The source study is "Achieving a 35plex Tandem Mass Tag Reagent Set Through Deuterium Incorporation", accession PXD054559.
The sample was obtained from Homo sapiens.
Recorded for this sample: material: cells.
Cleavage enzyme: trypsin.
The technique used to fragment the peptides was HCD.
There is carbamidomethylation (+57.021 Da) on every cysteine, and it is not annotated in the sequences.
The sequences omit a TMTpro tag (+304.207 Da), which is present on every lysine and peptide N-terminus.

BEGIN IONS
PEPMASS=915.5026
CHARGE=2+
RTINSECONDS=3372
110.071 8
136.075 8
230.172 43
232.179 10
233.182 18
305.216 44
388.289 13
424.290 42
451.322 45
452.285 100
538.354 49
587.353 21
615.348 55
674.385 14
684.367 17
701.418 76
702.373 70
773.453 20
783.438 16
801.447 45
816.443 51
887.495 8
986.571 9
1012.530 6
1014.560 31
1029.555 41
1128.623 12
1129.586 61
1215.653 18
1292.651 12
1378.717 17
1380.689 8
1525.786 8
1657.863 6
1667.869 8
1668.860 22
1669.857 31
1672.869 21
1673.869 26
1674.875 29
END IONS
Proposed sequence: FYSVNVDYSK (prob. 0.99)
Modified residues: only the fixed ones
Elemental formula: C73[13C]14H130N14[15N]4O24
Theoretical neutral mass: 1828.9856 Da
Precursor error: +2.7 ppm
Explained intensity: 77%
Cleavages seen: 8 of 9
Source protein: Cytochrome c oxidase subunit NDUFA4 (NDUFA4, O00483)
Species: Homo sapiens
Order taken from the database: N5-V6
Peak assignments:
* 451.322 = y1
* 538.354 = y2
* 701.418 = y3
* 816.443 = y4
* 1029.555 = y6
* 1128.623 = y7
* 1215.653 = y8
* 1378.717 = y9
* 452.285 = b1
* 615.348 = b2
* 702.373 = b3
* 801.447 = b4
* 1014.560 = b6
* 1129.586 = b7
* 1292.651 = b8
* 1012.530 = y6-NH3
* 684.367 = b3-H2O
* 783.438 = b4-H2O
* 424.290 = a1
* 587.353 = a2
* 674.385 = a3
* 773.453 = a4
* 986.571 = a6
* 136.075 = Y immonium
* 305.216 = cleaved tag